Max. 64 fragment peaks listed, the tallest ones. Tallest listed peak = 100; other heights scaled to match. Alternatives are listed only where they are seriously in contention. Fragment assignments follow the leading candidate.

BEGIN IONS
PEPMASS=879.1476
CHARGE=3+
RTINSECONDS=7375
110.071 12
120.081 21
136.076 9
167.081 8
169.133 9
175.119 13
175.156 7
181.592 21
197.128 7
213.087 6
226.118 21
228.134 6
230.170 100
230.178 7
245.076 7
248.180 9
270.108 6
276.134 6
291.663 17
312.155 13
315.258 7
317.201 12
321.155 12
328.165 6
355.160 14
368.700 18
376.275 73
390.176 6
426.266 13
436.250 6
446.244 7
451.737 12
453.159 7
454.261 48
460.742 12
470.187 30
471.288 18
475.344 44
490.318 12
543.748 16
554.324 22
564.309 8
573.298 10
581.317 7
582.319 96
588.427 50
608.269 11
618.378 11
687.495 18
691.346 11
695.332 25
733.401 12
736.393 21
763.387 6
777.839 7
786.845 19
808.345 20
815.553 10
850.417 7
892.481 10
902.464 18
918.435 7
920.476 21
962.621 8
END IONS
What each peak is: 110.071 Imm-H | 120.081 Imm-F | 226.118 int. QP | 228.134 int. QV | 230.170 intact tag | 245.076 int. ED | 276.134 int. FQ | 291.663 b3(2+) | 317.201 b1 | 355.160 int. PQE | 368.700 b5(2+) | 376.275 y1 | 390.176 int. NFQ | 426.266 a2 | 436.250 b2-18 | 451.737 b7-18(2+) | 454.261 b2 | 460.742 b7(2+) | 470.187 int. PQED | 475.344 y2 | 554.324 a3 | 564.309 b3-18 | 573.298 b9(2+) | 582.319 b3 | 588.427 y3 | 687.495 y4 | 695.332 b11(2+) | 736.393 b5 | 815.553 y5 | 892.481 a7 | 902.464 b7-18 | 920.476 b7 | 962.621 y6
Hits:
1) (+229.16)-SHQPGPSPQEDVANFQVLVK(+229.16) - firm, 99%
Elemental formula: C112[13C]8H189N29[15N]2O35 | Observed mass: 2634.421 Da

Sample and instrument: The sample originates from Sus scrofa domesticus. Experimental condition: material: lung tissue; tmt mix: control and hydrogen sulfide inhalation lung samples; fraction: fraction 4. Protease used: trypsin. MS2 spectra: HCD, acquired on Orbitrap Fusion Lumos.